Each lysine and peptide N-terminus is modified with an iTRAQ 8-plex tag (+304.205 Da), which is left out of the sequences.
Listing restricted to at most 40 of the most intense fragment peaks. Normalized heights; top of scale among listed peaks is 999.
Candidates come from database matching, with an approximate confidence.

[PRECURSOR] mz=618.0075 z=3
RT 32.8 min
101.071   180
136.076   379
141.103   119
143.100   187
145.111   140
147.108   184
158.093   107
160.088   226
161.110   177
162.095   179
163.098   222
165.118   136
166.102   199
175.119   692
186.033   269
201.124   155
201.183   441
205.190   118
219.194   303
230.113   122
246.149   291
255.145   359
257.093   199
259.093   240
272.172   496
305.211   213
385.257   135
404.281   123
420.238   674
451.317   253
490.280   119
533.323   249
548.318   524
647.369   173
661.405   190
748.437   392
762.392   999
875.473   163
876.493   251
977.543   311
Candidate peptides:
1) DINDLTQSIYIPR: 0.50
2) DINDITQSIYIPR: 0.50
The sequence fits with Ile and with Leu.
Neutral mass: 1851.001 Da
Ions assigned (top candidate): 762.392 is b4 | 175.119 is y1 | 420.238 is b1 | 548.318 is y4 | 272.172 is y2 | 748.437 is y6 | 136.076 is immonium Y | 255.145 is y2-NH3 | 977.543 is y8 | 876.493 is y7 | 533.323 is b2 | 305.211 is tag ion | 661.405 is y5 | 101.071 is immonium Q | 647.369 is b3 | 875.473 is b5 | 201.124 is SI internal | 385.257 is y3 | 230.113 is TQ internal | 158.093 is y1-NH3

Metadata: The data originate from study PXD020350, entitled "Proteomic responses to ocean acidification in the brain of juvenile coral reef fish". Origin (species): Acanthochromis polyacanthus. Sample details: material: whole brain; time: juvenile, 5 weeks old; extract: protein, tryptic peptides, SCX fractionated; mixed channels: control and elevated CO2 (short-term, long-term, inter-generational) for sensitive and tolerant parental phenotypes. Digestion protease: trypsin. The instrument in this experiment was Q Exactive HF.